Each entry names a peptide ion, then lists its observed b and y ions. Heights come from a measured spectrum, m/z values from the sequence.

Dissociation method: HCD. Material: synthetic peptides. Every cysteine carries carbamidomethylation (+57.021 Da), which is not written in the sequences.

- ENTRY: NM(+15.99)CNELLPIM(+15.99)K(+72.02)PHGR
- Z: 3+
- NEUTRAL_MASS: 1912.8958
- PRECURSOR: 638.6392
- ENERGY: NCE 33
175.119 : 1484 (y1); 232.140 : 1139 (y2); 233.630 : 823 (y4(2+)); 262.086 : 2478 (b2); 369.199 : 734 (y3); 407.205 : 1229 (y6(2+)); 463.747 : 1055 (y7(2+)); 466.252 : 6225 (y4); 512.274 : 9999 (y8(2+)); 568.816 : 2646 (y9(2+))
625.358 : 207 (y10(2+)); 666.368 : 2619 (y5); 746.901 : 423 (y12(2+)); 813.404 : 3879 (y6); 926.488 : 1310 (y7); 1023.540 : 9081 (y8); 1136.625 : 1188 (y9); 1249.708 : 334 (y10)

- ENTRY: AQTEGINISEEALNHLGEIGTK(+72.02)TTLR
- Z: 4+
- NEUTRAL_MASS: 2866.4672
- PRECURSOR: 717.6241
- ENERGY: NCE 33
175.119 : 3532 (y1); 200.103 : 4423 (b2); 288.203 : 1382 (y2); 301.151 : 1082 (b3); 345.711 : 559 (y5(2+)); 389.251 : 2429 (y3); 396.235 : 604 (y6(2+)); 424.745 : 529 (y7(2+)); 430.193 : 430 (b4); 481.287 : 513 (y8(2+))
487.215 : 948 (b5); 490.298 : 5717 (y4); 600.299 : 1571 (b6); 690.414 : 2832 (y5); 699.391 : 1617 (y12(2+)); 714.342 : 2534 (b7); 756.412 : 1095 (y13(2+)); 791.462 : 2646 (y6); 812.954 : 1063 (y14(2+)); 827.426 : 1059 (b8)
848.473 : 9999 (y15(2+)); 848.484 : 9999 (y7); 912.994 : 1621 (y16(2+)); 961.568 : 1877 (y8); 977.516 : 2566 (y17(2+)); 1021.032 : 4990 (y18(2+)); 1077.574 : 988 (y19(2+)); 1090.610 : 486 (y9); 1134.595 : 1167 (y20(2+)); 1147.632 : 6518 (y10)
1219.648 : 597 (y22(2+)); 1260.716 : 2583 (y11); 1397.775 : 1196 (y12); 1511.818 : 591 (y13)

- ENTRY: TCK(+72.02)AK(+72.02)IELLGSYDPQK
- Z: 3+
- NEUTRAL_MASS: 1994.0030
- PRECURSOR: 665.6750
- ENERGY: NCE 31
138.089 : 137 (y2(2+)); 147.113 : 2004 (y1); 244.129 : 500 (y4(2+)); 275.171 : 301 (y2); 369.177 : 213 (y6(2+)); 372.224 : 6967 (y3); 462.202 : 214 (b3); 487.251 : 1528 (y4); 510.772 : 144 (y9(2+)); 533.239 : 108 (b4)
629.839 : 8305 (b10(2+)); 631.835 : 266 (y11(2+)); 650.314 : 4484 (y5); 737.346 : 926 (y6); 794.368 : 9999 (y7); 907.452 : 2571 (y8); 924.956 : 109 (b15(2+)); 1020.536 : 560 (y9); 1149.579 : 224 (y10)